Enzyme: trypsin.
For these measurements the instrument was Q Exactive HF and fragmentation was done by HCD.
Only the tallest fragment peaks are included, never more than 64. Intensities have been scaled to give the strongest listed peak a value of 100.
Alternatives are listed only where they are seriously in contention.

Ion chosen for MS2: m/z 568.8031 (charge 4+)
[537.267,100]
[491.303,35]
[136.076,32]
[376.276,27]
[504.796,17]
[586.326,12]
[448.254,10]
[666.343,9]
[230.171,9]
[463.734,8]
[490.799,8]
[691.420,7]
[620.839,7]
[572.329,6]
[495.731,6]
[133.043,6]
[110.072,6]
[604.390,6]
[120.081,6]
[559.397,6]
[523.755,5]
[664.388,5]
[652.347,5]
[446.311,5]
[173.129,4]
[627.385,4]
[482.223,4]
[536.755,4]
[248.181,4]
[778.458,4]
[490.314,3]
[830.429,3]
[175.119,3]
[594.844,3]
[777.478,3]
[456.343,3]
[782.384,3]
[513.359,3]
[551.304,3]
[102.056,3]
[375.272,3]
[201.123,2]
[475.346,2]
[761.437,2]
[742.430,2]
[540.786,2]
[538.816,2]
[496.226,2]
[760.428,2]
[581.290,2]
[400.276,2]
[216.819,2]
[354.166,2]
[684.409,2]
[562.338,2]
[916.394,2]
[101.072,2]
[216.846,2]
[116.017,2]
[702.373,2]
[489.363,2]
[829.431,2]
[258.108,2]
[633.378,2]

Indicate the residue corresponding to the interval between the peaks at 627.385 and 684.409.
Here the gap is 57.024, a match for glycine (G) with its residue mass of 57.021.

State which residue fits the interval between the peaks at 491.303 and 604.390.
Taking the difference yields 113.087, in agreement with leucine or isoleucine (L/I), residue mass 113.084.

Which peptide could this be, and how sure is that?
(+229.16)-FIHGPNLYC(+57.02)YSSIDK(+229.16)
Reliability: 99%
Could also be: none found

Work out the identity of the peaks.
immonium H 110.072; immonium F 120.081; immonium C(cam) 133.043; immonium Y 136.076; internal SI-CO 173.129; internal SI 201.123; tag ion 230.171; y1 376.276; b6(2+) 448.254; y2 491.303; b7(2+) 504.796; b8(2+) 586.326; y3 604.390; b3 627.385; b9(2+) 666.343; b4 684.409; y4 691.420; y5 778.458; b11-H2O(2+) 782.384